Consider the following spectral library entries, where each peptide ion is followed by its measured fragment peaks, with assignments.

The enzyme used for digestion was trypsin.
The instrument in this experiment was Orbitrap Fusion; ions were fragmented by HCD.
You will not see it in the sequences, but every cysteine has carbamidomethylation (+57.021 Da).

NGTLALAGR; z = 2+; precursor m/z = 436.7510
	[120.081 94]
	[129.066 100]
	[129.102 644]
	[130.087 131]
	[136.076 142]
	[143.118 201]
	[144.077 129] <a(2)+>
	[147.113 191]
	[157.134 55]
	[158.092 61] <y(1)-NH3+>
	[159.113 126]
	[171.113 127]
	[172.072 291] <b(2)+>
	[173.128 84]
	[175.119 280] <y(1)+>
	[181.097 60]
	[183.113 96]
	[187.071 64]
	[195.076 103]
	[197.128 89]
	[199.108 98]
	[201.123 82]
	[211.071 72]
	[212.103 60]
	[218.150 56]
	[226.155 60]
	[227.114 80]
	[232.140 61] <y(2)+>
	[238.082 131]
	[244.140 61]
	[244.166 173]
	[246.181 66]
	[255.109 108] <b(3)-H2O+>
	[256.093 209] <b(3)-NH3+>
	[273.119 77] <b(3)+>
	[297.156 92]
	[323.172 91]
	[341.181 153]
	[351.184 208]
	[359.204 95]
	[374.213 135]
	[388.230 67]
	[397.238 84]
	[397.729 125]
	[400.267 82]
	[406.244 156]
	[406.737 150]
	[419.234 116]
	[427.742 97] <prec-H2O++>
	[428.237 170] <prec-NH3++>
	[428.731 116]
	[458.272 86]
	[487.299 1000] <y(5)+>
	[503.256 172]
	[600.382 249] <y(6)+>
	[604.304 223]
	[605.354 102]
	[626.361 63]
	[631.338 63]
	[646.336 82]
	[701.357 249]
	[701.430 436] <y(7)+>
	[744.439 57]
	[776.371 64]
ID confidence: very high, 98%